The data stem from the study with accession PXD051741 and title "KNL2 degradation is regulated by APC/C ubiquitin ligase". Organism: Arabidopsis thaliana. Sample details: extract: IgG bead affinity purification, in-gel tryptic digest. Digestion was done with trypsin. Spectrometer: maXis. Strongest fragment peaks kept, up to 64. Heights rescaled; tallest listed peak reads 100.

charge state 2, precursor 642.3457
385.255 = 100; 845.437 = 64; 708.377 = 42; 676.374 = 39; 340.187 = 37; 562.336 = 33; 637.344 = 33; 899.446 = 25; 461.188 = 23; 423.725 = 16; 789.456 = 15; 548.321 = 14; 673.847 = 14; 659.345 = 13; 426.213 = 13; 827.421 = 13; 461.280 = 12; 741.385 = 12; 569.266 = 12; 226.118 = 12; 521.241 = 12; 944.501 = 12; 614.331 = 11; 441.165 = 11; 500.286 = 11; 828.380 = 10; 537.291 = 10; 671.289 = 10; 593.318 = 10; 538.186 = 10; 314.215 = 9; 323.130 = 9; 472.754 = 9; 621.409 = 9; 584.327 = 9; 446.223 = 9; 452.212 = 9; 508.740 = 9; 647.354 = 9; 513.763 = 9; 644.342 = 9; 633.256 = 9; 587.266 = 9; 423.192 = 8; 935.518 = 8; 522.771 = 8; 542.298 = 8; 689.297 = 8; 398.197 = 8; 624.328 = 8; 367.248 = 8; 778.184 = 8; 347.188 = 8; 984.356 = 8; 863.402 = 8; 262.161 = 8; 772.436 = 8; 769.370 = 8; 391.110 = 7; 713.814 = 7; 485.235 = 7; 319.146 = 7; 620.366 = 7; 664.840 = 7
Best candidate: PIEVHAHDPLR
Confidence in the match: 99%
Modifications: none | Calculated monoisotopic mass: 1282.6782 Da | Mass error: -1.1 ppm | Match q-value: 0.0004 | Precursor neutral mass: 1282.677 Da | Stretches of unproven order: P1-E3, P9-R11
Ion assignments: b3 (340.187), y3-H2O (367.248), y3 (385.255), HAHD internal (461.188), y8++ (472.754), y4 (500.286), y5 (637.344), b6 (647.354), y6 (708.377), y7-H2O (827.421), y7 (845.437), b8 (899.446), y8 (944.501)